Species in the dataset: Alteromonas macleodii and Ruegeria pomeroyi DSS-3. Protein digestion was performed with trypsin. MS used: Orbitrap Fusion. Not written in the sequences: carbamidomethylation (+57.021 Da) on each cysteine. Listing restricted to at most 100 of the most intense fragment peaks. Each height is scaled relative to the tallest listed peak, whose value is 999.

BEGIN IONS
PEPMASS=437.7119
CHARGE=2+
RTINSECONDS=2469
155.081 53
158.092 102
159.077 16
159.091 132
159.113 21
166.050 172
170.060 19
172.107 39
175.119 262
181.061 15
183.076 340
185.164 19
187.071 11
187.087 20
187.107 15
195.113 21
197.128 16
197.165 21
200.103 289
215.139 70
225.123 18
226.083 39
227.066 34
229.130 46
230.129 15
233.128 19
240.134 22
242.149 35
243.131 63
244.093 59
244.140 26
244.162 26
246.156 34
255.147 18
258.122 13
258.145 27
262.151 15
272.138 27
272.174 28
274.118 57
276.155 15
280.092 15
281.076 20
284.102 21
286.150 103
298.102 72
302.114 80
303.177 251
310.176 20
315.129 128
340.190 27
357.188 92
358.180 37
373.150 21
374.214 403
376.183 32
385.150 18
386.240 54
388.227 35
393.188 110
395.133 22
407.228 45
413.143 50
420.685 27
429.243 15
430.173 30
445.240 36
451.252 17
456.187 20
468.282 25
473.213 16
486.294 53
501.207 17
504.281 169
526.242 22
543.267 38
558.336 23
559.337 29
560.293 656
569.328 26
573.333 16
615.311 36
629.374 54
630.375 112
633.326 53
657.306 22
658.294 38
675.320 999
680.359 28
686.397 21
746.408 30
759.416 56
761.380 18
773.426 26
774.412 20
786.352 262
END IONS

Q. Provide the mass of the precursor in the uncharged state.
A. Take the m/z, subtract 1.00728, multiply what remains by 2, and you get 873.409 Da.

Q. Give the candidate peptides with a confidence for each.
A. AQDWAGAR (confidence 99%)

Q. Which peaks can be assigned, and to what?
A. y_1-NH3 158.092, imm W 159.091, a_2 172.107, y_1 175.119, b_2-NH3 183.076, b_2 200.103, y_2-NH3 229.130, int WA-CO 230.129, int QD 244.093, y_2 246.156, int WA 258.122, y_5-NH3^2 272.138, int DW-CO 274.118, y_3-NH3 286.150, b_3-NH3 298.102, int DW 302.114, y_3 303.177, b_3 315.129, y_4-NH3 357.188, int DWA 373.150, y_4 374.214, y_7-H2O^2 393.188, int QDW 430.173, a_4 473.213, b_4 501.207, y_5-NH3 543.267, y_5 560.293, y_6-H2O 657.306, y_6-NH3 658.294, y_6 675.320, y_7-NH3 786.352

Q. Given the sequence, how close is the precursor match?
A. Theoretical m/z 437.7119; mass error -0.1 ppm.

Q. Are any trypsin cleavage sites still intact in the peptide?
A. No, none.